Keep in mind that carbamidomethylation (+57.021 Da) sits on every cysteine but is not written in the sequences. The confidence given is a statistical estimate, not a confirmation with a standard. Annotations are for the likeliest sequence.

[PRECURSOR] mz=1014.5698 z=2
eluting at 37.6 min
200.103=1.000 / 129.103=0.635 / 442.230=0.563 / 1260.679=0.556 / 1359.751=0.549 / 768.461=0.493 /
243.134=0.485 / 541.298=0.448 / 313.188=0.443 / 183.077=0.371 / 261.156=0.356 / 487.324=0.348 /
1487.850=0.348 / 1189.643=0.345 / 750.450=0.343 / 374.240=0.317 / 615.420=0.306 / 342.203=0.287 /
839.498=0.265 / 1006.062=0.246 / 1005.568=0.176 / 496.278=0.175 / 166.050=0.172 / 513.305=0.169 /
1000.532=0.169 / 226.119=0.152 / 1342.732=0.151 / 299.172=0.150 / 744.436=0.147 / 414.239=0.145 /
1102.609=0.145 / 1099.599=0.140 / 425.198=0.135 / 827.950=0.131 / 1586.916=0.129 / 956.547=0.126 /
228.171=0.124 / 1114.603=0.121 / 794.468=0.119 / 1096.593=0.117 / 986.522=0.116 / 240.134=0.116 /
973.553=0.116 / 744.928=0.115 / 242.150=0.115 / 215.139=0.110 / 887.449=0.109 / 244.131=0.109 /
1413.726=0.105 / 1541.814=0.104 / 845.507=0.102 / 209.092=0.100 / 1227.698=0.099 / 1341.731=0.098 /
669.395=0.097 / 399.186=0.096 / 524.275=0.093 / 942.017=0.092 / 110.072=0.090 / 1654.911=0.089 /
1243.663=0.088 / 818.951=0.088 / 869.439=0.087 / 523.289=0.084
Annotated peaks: [(200.103, "b2"), (129.103, "y1-18"), (442.230, "b4"), (1260.679, "y11"), (1359.751, "y12"), (768.461, "b7"), (243.134, "internal LE"), (541.298, "b5"), (313.188, "b3"), (183.077, "b2-17"), (261.156, "y2"), (487.324, "y4"), (1487.850, "y13"), (1189.643, "y10"), (750.450, "b7-18"), (374.240, "y3"), (615.420, "y5"), (342.203, "internal LEV"), (839.498, "b8"), (1006.062, "p-17^2"), (1005.568, "p-18^2"), (513.305, "a5"), (1342.732, "y12-17"), (1102.609, "y9"), (425.198, "b4-17"), (827.950, "b15^2"), (1586.916, "y14"), (956.547, "y8-17"), (228.171, "internal VK"), (242.150, "internal QL"), (215.139, "internal LE-28"), (244.131, "y2-17"), (1413.726, "b13"), (1541.814, "b14"), (845.507, "y7"), (1341.731, "y12-18"), (669.395, "b6"), (524.275, "b5-17"), (1654.911, "b15"), (1243.663, "y11-17"), (818.951, "b15-18^2"), (523.289, "b5-18")]
Putative peptide: AQLEVKVASEQTEKLLNK
Est. probability: 0.99
Close rivals: n/a
Mods: none
Elemental formula: C88H154N24O30
Calculated mass: 2027.1263 Da
Precursor error: -0.6 ppm
Share of listed intensity explained: 80%
Bonds covered: 13 of 17
Source protein: Pleckstrin homology domain-containing family O member 2 (PLEKHO2, Q8TD55)
Species: Homo sapiens
Residues whose order the peaks leave open: A1-Q2, E10-Q11, T12-E13, N17-K18

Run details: The sample was obtained from Homo sapiens. The proteins underwent trypsin digestion. The fragments were produced by HCD.